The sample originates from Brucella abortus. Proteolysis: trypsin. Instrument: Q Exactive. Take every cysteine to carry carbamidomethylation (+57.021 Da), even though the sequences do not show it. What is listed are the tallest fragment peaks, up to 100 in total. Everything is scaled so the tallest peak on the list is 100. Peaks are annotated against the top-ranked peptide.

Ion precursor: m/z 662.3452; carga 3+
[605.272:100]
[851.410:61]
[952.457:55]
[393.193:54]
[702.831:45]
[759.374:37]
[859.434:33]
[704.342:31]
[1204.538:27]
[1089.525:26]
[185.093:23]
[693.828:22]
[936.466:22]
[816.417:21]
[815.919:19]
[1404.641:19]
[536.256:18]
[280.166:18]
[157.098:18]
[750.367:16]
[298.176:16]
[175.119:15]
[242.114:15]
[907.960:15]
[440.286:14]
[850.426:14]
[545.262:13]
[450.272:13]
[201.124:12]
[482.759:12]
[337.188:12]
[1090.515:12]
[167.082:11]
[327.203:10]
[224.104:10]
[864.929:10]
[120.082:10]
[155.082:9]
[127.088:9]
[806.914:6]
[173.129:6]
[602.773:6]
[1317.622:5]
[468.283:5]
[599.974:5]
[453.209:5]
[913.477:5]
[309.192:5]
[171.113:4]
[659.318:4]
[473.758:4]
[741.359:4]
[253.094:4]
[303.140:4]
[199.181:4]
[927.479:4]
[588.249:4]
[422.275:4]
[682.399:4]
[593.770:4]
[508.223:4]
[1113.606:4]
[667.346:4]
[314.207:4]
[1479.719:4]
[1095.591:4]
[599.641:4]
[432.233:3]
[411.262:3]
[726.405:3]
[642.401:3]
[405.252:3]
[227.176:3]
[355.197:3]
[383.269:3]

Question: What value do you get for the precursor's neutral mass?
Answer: The m/z less the proton mass (1.00728), all multiplied by 3, is 1984.014 Da.

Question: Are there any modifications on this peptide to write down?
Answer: No modification to report.

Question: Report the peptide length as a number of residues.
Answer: Peptide length = 18 residues.

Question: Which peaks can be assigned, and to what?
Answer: [(175.119, "y(1) +R"), (393.193, "y(3) +SM"), (508.223, "y(4) +D"), (605.272, "y(5) +P"), (303.140, "y(5)^2+"), (704.342, "y(6) +V"), (851.410, "y(7) +F"), (952.457, "y(8) +T"), (1089.525, "y(9) +H"), (545.262, "y(9)^2+"), (1204.538, "y(10) +D"), (602.773, "y(10)^2+"), (1317.622, "y(11) +I"), (659.318, "y(11)^2+"), (702.831, "y(12)^2+ +S"), (759.374, "y(13)^2+ +I"), (815.919, "y(14)^2+ +L"), (859.434, "y(15)^2+ +S"), (907.960, "y(16)^2+ +P"), (936.466, "y(17)^2+ +G"), (171.113, "b(2) +LG"), (355.197, "b(4) +PS"), (468.283, "b(5) +L"), (588.249, "y(5)-17"), (536.256, "y(9)-18^2+"), (593.770, "y(10)-18^2+"), (693.828, "y(12)-18^2+"), (750.367, "y(13)-18^2+"), (806.914, "y(14)-18^2+"), (850.426, "y(15)-18^2+"), (337.188, "b(4)-18"), (450.272, "b(5)-18"), (327.203, "a(4)"), (440.286, "a(5)"), (127.088, "internal-GP-28"), (155.082, "internal-GP"), (157.098, "internal-PS-28"), (167.082, "internal-PS-18"), (173.129, "internal-SL-28"), (185.093, "internal-PS"), (199.181, "internal-LI-28"), (201.124, "internal-SL"), (224.104, "internal-GPS-18"), (227.176, "internal-LI"), (242.114, "internal-GPS"), (253.094, "internal-DH"), (280.166, "internal-PSL-18"), (298.176, "internal-PSL"), (314.207, "internal-SLI"), (411.262, "internal-PSLI"), (453.209, "internal-SIDH"), (120.082, "Imm-F"), (816.417, "y(14)^2+ isotope")]

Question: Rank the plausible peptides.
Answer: LGPSLISIDHTFVPDSMR
Chance of being right: 99%
Alternative assignments: none in contention

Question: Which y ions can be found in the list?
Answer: y1, y3, y4, y5, y6, y7, y8, y9, y10, y11, y12, y13, y14, y15, y16 and y17.

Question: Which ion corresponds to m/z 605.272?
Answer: The peak at m/z 605.272 belongs to y(5), i.e. the last 5 residues (PDSMR), charge 1+.

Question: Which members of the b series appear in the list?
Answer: b2, b4 and b5.

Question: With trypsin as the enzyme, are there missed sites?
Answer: No, none.